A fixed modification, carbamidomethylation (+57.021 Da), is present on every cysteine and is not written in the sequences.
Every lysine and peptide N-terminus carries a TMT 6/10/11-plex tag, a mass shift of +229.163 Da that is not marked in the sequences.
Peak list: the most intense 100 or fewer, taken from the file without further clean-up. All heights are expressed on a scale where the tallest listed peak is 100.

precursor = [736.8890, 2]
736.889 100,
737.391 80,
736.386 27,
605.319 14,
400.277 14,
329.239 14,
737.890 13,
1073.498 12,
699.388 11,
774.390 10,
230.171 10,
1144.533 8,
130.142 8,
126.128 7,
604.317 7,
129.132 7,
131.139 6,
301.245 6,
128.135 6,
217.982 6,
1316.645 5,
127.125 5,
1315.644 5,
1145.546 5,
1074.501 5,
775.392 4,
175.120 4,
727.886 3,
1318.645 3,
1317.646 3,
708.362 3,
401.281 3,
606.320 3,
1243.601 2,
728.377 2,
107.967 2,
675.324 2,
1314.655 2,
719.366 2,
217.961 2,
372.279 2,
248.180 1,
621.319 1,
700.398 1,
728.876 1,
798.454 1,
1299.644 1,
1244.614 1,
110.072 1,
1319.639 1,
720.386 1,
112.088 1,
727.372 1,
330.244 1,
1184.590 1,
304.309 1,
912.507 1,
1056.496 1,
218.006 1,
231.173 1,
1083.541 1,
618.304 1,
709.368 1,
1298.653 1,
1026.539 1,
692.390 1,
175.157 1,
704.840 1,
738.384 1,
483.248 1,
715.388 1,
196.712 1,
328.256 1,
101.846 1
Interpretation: VAPSDVGGGGGTNR 99%
Modified residues: only the fixed ones
Chemical formula: C57[13C]4H102N19[15N]O22
Calculated monoisotopic mass: 1471.7582 Da
Organism: Rattus norvegicus
Cleavage: one end was not made by the enzyme
Peaks accounted for: parent^2+ 736.889, parent^2+ 13C 737.391, b2 400.277, b1 329.239, parent^2+ 13C2 737.890, y12 1073.498, b5 699.388, y9 774.390, tag ion 230.171, y13 1144.533, reporter 130.142, reporter 126.128, reporter 129.132, reporter 131.139, a1 301.245, reporter 128.135, reporter 127.125, y13 13C 1145.546, y12 13C 1074.501, y9 13C 775.392, y1 175.120, parent-18^2+ 727.886, b2 13C 401.281, parent-17^2+ 728.377, y8 675.324, a2 372.279, parent-17^2+ 13C 728.876, b6 798.454, Imm-R-17 112.088, b1 13C 330.244, b12 1184.590, b8 912.507, tag ion 13C 231.173, y7 618.304, b13 1298.653, b10 1026.539

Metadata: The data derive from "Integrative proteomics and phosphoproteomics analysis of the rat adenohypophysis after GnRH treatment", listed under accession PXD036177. Sample species: Rattus norvegicus. Experimental condition: material: adenohypophysis; multiplexed conditions: negative control and GnRH (gonadorelin) treated. Enzyme used for proteolysis: trypsin. These are HCD spectra acquired on Q Exactive HF.